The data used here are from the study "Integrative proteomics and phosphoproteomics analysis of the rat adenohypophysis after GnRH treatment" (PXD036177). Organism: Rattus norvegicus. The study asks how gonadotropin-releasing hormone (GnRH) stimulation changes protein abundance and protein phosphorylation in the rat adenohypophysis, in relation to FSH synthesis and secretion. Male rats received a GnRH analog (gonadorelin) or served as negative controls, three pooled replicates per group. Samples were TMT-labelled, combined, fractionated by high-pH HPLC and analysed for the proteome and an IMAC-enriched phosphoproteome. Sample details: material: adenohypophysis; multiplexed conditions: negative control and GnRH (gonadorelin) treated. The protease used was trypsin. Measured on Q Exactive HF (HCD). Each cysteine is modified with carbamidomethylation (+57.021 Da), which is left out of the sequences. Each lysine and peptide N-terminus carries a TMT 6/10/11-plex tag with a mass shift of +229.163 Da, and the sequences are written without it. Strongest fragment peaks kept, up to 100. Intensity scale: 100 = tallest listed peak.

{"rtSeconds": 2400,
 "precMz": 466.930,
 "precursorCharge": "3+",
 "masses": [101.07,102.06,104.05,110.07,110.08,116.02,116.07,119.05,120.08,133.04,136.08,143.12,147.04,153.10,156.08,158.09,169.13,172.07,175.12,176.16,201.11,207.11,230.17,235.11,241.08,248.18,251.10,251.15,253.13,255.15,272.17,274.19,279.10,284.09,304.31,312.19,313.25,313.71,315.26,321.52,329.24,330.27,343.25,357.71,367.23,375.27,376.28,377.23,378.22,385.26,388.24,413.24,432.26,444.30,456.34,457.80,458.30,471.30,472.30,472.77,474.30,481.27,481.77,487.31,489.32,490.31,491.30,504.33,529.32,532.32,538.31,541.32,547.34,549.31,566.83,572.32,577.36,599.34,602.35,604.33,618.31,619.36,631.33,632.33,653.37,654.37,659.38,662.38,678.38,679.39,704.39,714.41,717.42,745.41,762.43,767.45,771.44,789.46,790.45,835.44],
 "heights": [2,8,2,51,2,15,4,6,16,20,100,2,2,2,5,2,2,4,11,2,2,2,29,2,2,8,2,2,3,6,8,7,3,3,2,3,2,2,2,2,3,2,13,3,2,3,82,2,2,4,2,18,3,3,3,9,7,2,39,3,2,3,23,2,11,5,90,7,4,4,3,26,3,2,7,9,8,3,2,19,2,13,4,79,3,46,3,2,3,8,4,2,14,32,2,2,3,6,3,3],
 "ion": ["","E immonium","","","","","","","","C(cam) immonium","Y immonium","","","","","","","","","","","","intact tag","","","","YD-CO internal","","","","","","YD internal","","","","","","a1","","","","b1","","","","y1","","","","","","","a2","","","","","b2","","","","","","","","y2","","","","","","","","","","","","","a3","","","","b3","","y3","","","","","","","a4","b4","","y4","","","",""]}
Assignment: LECLYDK (secure)
Formula: C57[13C]8H105N11[15N]2O18S; Backbone bonds with an ion: 6 of 6; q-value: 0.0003; Source protein: Protein transport protein Sec31A (Sec31a, Q9Z2Q1); Protein positions: 1179-1185; Order taken from the database: none